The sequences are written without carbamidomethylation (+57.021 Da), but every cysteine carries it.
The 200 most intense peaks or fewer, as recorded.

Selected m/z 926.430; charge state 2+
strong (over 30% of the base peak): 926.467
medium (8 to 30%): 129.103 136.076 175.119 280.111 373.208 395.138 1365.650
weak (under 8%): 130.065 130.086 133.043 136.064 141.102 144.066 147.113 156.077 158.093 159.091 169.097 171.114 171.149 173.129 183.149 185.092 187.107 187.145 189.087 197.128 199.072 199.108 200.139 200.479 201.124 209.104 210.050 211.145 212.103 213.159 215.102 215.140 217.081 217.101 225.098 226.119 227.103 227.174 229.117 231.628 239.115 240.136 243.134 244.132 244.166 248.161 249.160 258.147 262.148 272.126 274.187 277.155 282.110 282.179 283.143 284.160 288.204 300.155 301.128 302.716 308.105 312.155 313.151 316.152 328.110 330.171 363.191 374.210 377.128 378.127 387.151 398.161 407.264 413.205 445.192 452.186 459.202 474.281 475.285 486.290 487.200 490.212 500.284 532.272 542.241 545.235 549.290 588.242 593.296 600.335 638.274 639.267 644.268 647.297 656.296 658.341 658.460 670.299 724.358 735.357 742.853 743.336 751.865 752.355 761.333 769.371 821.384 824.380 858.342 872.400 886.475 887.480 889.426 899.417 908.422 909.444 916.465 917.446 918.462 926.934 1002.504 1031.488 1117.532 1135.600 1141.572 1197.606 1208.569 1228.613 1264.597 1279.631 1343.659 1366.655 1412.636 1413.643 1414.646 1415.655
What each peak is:
mz,ion
175.119,y1 +R
274.187,y2 +V
532.272,y4 +EE
647.297,y5 +D
889.426,y7 +LE
1002.504,y8 +I
1117.532,y9 +D
1264.597,y10 +F
1365.650,y11 +T
751.865,y12^2 +H
487.200,b4
588.242,b5 +T
158.093,y1-17
872.400,y7-17
742.853,y12-18^2
743.336,y12-17^2
824.380,y13-18^2
459.202,a4
136.076,immonium Y
1366.655,y11 iso1
Candidates:
- ADYHTFDILEDEEVR (0.99)
Modifications: none
Monoisotopic mass: 1850.8323 Da
Matched intensity: 15%
Cleavages seen: 10 of 14
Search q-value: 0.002
Stretches of unproven order: A1-Y3, L9-E10

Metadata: Species listed for the study: Caenorhabditis elegans and Homo sapiens. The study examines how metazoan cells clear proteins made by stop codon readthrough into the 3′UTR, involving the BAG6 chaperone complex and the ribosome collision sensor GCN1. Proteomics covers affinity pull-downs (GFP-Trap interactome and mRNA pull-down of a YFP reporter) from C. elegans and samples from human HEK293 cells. Cleaved with trypsin. Instrument: Q Exactive HF; fragmentation: HCD.